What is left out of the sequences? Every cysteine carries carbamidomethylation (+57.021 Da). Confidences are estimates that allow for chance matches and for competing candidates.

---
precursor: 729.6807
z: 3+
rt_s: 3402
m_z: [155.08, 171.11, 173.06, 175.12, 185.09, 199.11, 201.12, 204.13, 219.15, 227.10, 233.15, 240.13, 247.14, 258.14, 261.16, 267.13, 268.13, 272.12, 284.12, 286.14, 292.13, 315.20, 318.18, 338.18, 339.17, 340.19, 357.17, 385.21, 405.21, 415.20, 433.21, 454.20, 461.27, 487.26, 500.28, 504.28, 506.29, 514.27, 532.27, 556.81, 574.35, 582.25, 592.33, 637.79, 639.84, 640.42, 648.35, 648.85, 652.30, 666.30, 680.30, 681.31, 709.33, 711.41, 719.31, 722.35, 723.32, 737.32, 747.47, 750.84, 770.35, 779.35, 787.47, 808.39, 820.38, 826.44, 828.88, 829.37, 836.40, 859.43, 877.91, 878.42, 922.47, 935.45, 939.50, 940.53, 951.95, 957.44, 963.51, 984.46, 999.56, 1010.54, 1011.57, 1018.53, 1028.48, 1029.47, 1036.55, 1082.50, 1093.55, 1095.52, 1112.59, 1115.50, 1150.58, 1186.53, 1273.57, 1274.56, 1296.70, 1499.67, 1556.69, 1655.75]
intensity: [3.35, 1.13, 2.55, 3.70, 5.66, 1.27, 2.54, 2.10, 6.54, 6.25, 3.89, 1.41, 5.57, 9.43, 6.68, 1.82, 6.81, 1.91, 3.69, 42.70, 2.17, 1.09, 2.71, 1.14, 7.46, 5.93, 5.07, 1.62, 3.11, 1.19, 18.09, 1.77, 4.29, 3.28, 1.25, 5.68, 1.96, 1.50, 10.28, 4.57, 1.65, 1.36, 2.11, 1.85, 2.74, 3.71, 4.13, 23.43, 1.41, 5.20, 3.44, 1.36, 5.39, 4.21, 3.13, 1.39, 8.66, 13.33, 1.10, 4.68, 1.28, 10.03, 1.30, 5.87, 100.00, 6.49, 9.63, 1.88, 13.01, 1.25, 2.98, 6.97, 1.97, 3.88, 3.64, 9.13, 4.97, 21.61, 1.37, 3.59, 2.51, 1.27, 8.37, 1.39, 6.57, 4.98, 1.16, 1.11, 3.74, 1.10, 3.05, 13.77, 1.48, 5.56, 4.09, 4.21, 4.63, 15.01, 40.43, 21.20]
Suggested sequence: N[Deamidated]GLFVVGPESASAHPGPACYR (0.95)
Modified residues: deamidation on N1 | Molecular formula: C96H143N27O30S | Calculated monoisotopic mass: 2186.0215 Da | Precursor error: -0.6 ppm | Share of listed intensity explained: 61% | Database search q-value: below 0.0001 | Protein match: 5-oxoprolinase (SMACR_03136, A0A8S8ZXX1) | Residues: 395-415 | Precursor neutral mass: 2186.020 Da
Explained peaks: y_1 (175.12); y_2 (338.18); y_5 (666.30); y_6 (723.32); y_7 (820.38); y_8 (957.44); y_9 (1028.48); y_10 (1115.50); y_11 (1186.53); y_12 (1273.57); y_14 (1499.67); y_15 (1556.69); y_16 (1655.75); y_17^2+ (877.91); b_2 (173.06); b_3 (286.14); b_4 (433.21); b_5 (532.27); y_15-NH3^2+ (770.35); b_3-H2O (268.13); b_4-H2O (415.20); b_5-H2O (514.27); b_10-NH3 (984.46); b_18-H2O^2+ (836.40); a_3 (258.14); a_4 (405.21); a_5 (504.28); int GP (155.08); int GL (171.11); int PE-CO (199.11); int FV-CO (219.15); int PE (227.10); int FV (247.14); int GPE (284.12); int GLF (318.18)

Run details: Source organism: Sordaria macrospora. Experimental condition: strain: R19027 (wild type); genotype: wild type; genome: PRJNA391581; material: mycelium; time: 7 days; medium: BMM liquid medium; method: trypsin digestion, pH 8. The protease used was trypsin.